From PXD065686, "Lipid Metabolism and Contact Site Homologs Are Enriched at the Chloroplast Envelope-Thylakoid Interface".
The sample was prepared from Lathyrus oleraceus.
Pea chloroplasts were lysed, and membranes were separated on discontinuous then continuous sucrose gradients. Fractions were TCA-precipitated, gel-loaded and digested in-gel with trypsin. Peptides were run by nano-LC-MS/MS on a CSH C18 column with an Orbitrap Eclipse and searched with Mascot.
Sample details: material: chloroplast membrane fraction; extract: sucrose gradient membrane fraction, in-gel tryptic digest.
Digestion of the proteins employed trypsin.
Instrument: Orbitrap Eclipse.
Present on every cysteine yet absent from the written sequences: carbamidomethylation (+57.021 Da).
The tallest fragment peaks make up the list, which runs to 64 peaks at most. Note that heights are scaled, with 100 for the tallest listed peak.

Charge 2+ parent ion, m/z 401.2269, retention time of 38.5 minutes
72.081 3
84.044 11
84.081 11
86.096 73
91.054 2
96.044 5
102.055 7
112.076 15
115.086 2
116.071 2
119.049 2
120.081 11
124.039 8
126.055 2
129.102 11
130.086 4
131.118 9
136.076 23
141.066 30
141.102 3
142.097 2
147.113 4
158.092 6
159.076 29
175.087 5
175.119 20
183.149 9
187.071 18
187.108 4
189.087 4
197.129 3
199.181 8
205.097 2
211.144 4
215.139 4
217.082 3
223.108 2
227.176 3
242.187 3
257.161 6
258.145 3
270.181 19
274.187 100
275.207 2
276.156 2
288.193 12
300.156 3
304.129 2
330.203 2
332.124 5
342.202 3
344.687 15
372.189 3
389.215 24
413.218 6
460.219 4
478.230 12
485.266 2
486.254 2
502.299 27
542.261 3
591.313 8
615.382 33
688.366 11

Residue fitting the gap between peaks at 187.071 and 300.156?
That is a gap of 113.085, so it matches leucine or isoleucine (L/I) (residue mass 113.084).

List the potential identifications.
1. GELLDVR | highly likely

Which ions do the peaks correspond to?
175.119 -> y1, 274.187 -> y2, 389.215 -> y3, 502.299 -> y4, 615.382 -> y5, 187.071 -> b2, 300.156 -> b3, 158.092 -> y1-NH3, 257.161 -> y2-NH3, 372.189 -> y3-NH3, 159.076 -> a2, 199.181 -> internal LL-CO, 227.176 -> internal LL, 342.202 -> internal LLD, 72.081 -> Imm-V, 84.044 -> Imm-E-H2O, 86.096 -> Imm-L/I, 102.055 -> Imm-E

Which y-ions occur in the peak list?
y1, y2, y3, y4 and y5.

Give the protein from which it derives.
Large ribosomal subunit protein bL9c (RPL9, P11894, Pisum sativum), residues 62 to 68 (other genes whose proteins hold it: 1).

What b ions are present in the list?
b2 and b3.

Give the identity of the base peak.
Peak m/z 274.187 -> y2: the last 2 residues (VR), charge 1+.